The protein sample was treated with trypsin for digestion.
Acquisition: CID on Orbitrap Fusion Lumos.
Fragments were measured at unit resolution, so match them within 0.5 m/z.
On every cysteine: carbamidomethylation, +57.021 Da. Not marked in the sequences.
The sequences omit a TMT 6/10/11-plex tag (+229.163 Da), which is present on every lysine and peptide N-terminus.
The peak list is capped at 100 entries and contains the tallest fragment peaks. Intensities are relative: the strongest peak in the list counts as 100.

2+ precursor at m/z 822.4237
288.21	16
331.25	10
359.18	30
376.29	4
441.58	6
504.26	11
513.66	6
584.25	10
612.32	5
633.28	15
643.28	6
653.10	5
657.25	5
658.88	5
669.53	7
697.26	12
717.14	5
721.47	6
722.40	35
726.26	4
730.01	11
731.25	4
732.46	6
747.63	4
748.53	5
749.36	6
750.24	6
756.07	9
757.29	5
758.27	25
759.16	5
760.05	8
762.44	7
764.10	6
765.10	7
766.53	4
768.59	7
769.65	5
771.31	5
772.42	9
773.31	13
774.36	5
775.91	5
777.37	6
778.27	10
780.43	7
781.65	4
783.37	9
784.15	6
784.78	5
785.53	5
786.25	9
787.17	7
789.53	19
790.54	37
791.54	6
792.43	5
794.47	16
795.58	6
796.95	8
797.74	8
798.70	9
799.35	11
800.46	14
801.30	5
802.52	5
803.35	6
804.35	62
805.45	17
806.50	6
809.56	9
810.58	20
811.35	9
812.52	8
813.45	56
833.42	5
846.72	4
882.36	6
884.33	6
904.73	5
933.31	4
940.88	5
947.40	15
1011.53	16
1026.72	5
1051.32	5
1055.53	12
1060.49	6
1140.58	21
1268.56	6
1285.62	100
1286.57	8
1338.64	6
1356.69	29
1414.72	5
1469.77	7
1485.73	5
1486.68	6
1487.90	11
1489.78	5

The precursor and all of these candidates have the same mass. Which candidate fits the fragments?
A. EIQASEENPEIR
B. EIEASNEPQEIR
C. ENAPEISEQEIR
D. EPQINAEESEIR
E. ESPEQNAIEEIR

D
b and y ions matched: 8 for A, 8 for B, 6 for C, 18 for D and 9 for E.

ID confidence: firm
Fragment ions: y2 (288.21) | a1 (331.25) | b1 (359.18) | y4 (504.26) | b3 (584.25) | y5 (633.28) | y11++ (643.28) | b4 (697.26) | y6 (762.44) | a5 (783.37) | b5-NH3 (794.47) | b5-NH3 isotope (795.58) | parent-H2O++ (813.45) | y7 (833.42) | y8 (947.40) | b7 (1011.53) | y9 (1060.49) | b8 (1140.58) | y11-NH3 (1268.56) | y11 (1285.62) | y11 isotope (1286.57) | b10-H2O (1338.64) | b10 (1356.69) | b11 (1469.77)